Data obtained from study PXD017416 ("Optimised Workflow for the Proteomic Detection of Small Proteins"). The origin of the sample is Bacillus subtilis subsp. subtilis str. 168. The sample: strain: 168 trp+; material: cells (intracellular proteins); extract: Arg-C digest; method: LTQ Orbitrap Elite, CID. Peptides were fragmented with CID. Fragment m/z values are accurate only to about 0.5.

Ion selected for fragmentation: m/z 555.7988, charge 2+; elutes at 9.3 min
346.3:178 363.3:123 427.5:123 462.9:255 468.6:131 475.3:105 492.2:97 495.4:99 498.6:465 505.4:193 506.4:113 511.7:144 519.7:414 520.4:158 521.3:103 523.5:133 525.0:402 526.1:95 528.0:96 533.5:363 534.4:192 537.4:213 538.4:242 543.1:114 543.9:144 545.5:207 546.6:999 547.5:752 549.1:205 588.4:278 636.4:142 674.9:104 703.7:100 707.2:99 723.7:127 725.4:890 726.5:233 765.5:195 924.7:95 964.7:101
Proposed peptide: DAAKHLEAGAK (confidence 0.99)
Elemental formula: C47H79N15O16
Explained intensity: 46%
Protein match: Glyceraldehyde-3-phosphate dehydrogenase 1 (gapA, P09124)
Protein positions: 105-115
Specificity: one end was not made by the enzyme
Peak annotations: 346.3 -> y4, 363.3 -> y7^2, 427.5 -> y8^2, 462.9 -> y9^2, 475.3 -> y5, 498.6 -> y10^2, 505.4 -> b5-H2O, 546.6 -> precursor-H2O^2, 588.4 -> y6, 636.4 -> b6, 725.4 -> y7, 726.5 -> y7+i, 765.5 -> b7, 924.7 -> y9